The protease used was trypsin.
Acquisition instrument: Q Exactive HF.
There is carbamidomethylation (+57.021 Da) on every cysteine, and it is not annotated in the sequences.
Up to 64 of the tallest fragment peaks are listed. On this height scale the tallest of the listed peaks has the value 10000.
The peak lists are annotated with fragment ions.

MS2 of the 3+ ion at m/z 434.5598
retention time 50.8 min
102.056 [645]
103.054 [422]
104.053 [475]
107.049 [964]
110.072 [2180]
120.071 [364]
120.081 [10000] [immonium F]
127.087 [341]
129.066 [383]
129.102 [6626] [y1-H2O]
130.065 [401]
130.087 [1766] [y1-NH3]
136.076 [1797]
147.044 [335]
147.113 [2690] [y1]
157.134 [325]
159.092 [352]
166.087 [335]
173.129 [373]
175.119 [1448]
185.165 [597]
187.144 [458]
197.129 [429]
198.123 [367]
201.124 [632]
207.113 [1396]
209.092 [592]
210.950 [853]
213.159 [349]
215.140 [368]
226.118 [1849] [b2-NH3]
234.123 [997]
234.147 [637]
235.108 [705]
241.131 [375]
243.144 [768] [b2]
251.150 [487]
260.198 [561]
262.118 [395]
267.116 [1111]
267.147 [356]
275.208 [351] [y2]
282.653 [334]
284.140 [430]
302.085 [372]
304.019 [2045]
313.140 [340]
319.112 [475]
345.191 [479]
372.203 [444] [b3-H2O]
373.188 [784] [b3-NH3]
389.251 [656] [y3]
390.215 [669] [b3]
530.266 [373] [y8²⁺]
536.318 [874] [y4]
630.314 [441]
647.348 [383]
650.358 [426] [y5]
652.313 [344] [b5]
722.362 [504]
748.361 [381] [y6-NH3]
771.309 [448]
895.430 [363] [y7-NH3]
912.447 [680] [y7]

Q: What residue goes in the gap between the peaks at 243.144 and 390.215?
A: A gap of 147.071 fits phenylalanine (F), residue mass 147.068.

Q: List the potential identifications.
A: KNFFDNFNKK (firm, 99%)

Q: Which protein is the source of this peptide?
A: YceI-like domain protein (HCBAA847_2166, A0AAI8MQV1), residues 89 to 98.

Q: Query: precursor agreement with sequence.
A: The calculated m/z is 434.5594, so the error is +0.9 ppm.

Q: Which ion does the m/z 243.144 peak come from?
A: Peak m/z 243.144 -> b2: the first 2 residues (KN), charge 1+.